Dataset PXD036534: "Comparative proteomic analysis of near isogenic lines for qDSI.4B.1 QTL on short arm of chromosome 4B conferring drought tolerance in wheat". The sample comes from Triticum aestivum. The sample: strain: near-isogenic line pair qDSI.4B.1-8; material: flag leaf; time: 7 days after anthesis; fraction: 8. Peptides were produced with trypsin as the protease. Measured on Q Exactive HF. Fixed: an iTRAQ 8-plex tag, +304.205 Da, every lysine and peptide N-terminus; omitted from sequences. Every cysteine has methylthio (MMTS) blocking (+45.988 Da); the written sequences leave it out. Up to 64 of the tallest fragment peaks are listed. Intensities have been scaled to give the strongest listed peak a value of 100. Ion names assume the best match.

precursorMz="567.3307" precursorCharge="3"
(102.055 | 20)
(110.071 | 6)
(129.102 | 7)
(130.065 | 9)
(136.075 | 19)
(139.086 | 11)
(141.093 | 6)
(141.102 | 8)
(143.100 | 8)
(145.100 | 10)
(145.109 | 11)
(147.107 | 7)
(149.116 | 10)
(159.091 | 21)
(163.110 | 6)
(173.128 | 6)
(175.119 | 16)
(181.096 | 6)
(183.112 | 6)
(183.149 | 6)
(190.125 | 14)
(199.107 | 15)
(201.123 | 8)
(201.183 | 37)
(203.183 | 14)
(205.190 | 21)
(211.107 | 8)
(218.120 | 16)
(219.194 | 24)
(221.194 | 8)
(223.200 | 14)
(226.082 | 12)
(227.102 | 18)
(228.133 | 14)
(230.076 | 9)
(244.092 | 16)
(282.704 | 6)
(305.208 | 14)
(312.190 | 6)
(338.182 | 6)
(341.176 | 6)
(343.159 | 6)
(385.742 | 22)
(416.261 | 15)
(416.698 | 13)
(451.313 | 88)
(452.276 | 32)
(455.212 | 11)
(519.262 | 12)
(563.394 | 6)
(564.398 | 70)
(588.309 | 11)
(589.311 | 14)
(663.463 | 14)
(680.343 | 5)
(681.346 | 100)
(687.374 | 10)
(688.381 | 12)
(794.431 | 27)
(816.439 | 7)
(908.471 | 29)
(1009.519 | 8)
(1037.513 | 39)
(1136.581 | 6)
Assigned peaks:
- 451.313: y1
- 564.398: y2
- 282.704: y2^2
- 663.463: y3
- 452.276: b1
- 681.346: b3
- 794.431: b4
- 908.471: b5
- 1037.513: b6
- 1136.581: b7
- 1009.519: a6
- 343.159: internal NDL
- 102.055: imm. E
- 305.208: cleaved tag
Assignment: FNDLNEVIK
Confidence: firm, 99%
Chemical formula: C63[13C]14H126N18[15N]2O22
Precursor mass error: -3.7 ppm
Explained intensity: 44%
Bonds covered: 7 of 8
Neutral mass: 1698.970 Da